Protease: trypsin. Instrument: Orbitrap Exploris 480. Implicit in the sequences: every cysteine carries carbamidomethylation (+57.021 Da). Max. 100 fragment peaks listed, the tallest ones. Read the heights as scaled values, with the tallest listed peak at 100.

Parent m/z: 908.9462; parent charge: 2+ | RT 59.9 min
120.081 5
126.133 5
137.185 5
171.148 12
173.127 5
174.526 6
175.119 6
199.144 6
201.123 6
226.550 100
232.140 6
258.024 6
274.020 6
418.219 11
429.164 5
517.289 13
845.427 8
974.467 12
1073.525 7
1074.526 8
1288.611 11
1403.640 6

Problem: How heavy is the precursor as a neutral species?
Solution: Subtract 1.00728 from the m/z and multiply the result by 2: 1815.878 Da.

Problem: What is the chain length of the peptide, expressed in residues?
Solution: Peptide length = 17 residues.

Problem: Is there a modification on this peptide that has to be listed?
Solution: No modification to report.

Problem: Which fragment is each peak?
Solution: 175.119 -> y1 +R, 232.140 -> y2 +G, 418.219 -> y3 +W, 517.289 -> y4 +V, 845.427 -> y7 +NVD, 974.467 -> y8 +E, 1073.525 -> y9 +V, 1403.640 -> y13, 199.144 -> b2 +VV, 171.148 -> a2, 1074.526 -> y9 iso1

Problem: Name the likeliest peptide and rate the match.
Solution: VVTNDGGTVENVDVWGR
Match probability: 99%

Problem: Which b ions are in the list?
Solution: b2.

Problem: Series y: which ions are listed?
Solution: y1, y2, y3, y4, y7, y8, y9 and y13.

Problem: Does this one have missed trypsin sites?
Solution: No, none.

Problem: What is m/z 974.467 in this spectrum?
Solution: m/z 974.467: y8, the last 8 residues (ENVDVWGR), charge 1+.